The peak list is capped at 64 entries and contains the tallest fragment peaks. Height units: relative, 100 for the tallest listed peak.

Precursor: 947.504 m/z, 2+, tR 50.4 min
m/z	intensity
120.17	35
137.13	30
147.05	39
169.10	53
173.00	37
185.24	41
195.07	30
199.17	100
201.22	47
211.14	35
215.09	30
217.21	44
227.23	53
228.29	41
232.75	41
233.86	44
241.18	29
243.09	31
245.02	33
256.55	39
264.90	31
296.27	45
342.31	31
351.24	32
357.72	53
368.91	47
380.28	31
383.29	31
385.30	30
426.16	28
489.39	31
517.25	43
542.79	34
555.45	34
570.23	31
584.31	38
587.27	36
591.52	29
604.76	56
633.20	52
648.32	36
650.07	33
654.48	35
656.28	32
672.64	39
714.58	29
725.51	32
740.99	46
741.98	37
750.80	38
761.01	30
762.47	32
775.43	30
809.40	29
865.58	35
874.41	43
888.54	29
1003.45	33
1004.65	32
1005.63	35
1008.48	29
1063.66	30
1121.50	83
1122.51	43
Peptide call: IISMSQILDINNIEYK, 90%
Molecular formula: C84H140N20O27S
Monoisotopic mass: 1892.9918 Da
Cleavages seen: 5 of 15
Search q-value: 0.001
Protein match: Adenylosuccinate lyase (purB, P57351)
Annotation:
- 147.05: y1 +K
- 1008.48: y8
- 1121.50: y9 +L
- 725.51: y12^2+ +SQI
- 227.23: b2 +II
- 199.17: a2
- 1122.51: y9 M+1

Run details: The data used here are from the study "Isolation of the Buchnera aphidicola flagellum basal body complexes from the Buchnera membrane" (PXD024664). The sample is from Buchnera aphidicola str. APS (Acyrthosiphon pisum). Experimental condition: strain: APS (symbiont of Acyrthosiphon pisum); material: Buchnera cells isolated from pea aphids; host: Acyrthosiphon pisum line LSR1, 4th instar. Proteolytic enzyme: trypsin. Spectrometer: Orbitrap Fusion. Fragment masses are of low resolution, good to about 0.5 m/z.